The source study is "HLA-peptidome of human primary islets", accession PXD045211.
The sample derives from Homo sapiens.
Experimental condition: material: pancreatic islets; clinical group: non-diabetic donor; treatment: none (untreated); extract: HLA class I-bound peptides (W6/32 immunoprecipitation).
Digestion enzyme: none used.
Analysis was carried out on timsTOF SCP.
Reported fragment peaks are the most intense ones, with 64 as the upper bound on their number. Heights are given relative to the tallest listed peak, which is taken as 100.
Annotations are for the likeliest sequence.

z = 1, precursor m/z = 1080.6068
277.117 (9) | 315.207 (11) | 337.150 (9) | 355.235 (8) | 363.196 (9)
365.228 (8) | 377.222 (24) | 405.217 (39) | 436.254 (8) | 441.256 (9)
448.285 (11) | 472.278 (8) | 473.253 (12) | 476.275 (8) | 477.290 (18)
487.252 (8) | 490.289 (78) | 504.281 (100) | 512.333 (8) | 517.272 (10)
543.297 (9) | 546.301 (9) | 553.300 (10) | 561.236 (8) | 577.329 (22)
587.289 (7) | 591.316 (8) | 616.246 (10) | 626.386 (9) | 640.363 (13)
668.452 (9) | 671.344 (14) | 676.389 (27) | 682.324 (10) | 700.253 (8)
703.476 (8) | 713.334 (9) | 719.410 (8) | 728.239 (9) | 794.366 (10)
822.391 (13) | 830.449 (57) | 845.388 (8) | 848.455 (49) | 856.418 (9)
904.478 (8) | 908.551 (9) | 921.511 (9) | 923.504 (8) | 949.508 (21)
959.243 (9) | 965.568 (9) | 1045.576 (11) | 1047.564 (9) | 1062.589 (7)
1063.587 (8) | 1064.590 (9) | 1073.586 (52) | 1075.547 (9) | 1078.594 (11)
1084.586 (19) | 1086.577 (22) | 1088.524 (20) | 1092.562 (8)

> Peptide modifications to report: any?
Yes, specifically cyclisation to pyroglutamate on the N-terminus.

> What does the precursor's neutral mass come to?
That works out to 1079.600 Da: (m/z − 1.00728) × 1.

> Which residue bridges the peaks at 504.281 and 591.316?
Peak-to-peak difference 87.035; matches serine (S), residue mass 87.032.

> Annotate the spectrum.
{"y(4)": 490.289, "y(5)": 577.329, "y(6)": 676.389, "b(4)": 405.217, "b(5)": 504.281, "b(6)": 591.316, "b(7)": 719.410, "b(8)": 848.455, "b(9)": 949.508, "y(4)-H2O": 472.278, "b(5)-NH3": 487.252, "b(8)-H2O": 830.449, "a(4)": 377.222, "a(9)": 921.511, "parent-H2O": 1062.589, "internal VSK": 315.207, "internal PVVSKE": 640.363, "parent-H2O isotope": 1063.587, "parent-H2O 2nd isotope": 1064.590}

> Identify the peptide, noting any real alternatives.
[Gln->pyro-Glu]-QPPVVSKETL (high)

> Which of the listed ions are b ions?
b4, b5, b6, b7, b8 and b9.

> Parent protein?
E3 ubiquitin-protein ligase RNF10 (RNF10, Q8N5U6), residues 581 to 590.

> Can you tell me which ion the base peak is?
m/z 504.281: b(5), the first 5 residues (QPPVV), charge 1+.

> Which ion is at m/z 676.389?
It is y(6) at m/z 676.389: the last 6 residues (VSKETL), charge 1+.